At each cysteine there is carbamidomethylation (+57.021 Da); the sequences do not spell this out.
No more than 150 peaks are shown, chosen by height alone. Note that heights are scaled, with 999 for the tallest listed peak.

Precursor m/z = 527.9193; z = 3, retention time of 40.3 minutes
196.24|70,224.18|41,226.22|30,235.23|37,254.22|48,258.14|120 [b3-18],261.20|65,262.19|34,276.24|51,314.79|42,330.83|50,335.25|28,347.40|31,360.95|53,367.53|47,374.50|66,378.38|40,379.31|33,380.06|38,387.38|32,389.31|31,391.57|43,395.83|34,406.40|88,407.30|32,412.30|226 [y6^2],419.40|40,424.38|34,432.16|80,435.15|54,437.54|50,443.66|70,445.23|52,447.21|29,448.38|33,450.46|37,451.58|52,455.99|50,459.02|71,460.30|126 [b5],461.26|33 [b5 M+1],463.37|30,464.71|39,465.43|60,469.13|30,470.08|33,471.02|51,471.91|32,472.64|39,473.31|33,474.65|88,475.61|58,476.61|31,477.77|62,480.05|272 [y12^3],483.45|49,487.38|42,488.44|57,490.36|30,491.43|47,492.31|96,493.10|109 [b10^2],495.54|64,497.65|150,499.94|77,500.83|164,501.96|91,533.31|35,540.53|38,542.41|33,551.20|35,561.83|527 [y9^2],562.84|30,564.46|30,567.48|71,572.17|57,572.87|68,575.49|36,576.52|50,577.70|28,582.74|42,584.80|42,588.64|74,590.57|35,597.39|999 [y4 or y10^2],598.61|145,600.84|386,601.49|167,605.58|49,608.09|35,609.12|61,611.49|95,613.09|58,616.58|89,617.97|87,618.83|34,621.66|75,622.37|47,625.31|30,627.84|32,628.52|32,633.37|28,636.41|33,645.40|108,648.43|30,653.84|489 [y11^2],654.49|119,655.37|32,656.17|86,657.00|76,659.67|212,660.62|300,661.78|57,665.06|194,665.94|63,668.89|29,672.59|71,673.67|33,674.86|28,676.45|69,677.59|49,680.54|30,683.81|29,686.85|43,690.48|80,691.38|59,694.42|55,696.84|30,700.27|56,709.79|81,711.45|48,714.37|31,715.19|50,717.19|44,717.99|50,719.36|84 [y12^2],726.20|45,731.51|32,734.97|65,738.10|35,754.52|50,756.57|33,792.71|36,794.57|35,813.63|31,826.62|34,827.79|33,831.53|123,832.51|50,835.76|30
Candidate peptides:
1) GSMIASPDPEKM[+15.9949]FR (prob. 90%)
Mods: oxidation on M12; Explained intensity: 27%; Bonds covered: 5 of 13; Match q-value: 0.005; Measured neutral mass: 1580.736 Da; Residues the ladder does not order: G1-S2, I4-A5, S6-D8, P9-E10, K11-R14

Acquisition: Taxon: Sus scrofa domesticus. The study characterises the proteomes of boar epididymal spermatozoa, ejaculated spermatozoa and seminal plasma to identify seminal plasma proteins bound to ejaculated sperm. Pooled samples from several boars were separated by SDS-PAGE into 20 gel bands each, and each band was analysed by nanoLC-MS/MS, in technical triplicate for the sperm samples. Experimental condition: strain: Pietrain; material: ejaculated spermatozoa; health: mature fertile; fraction: gel band 3; extract: SDS extraction, SDS-PAGE in-gel tryptic digest. Digestion: trypsin. Peptides were fragmented with CID and the spectra were recorded on LTQ Orbitrap Velos. Fragment masses are of low resolution, good to about 0.5 m/z.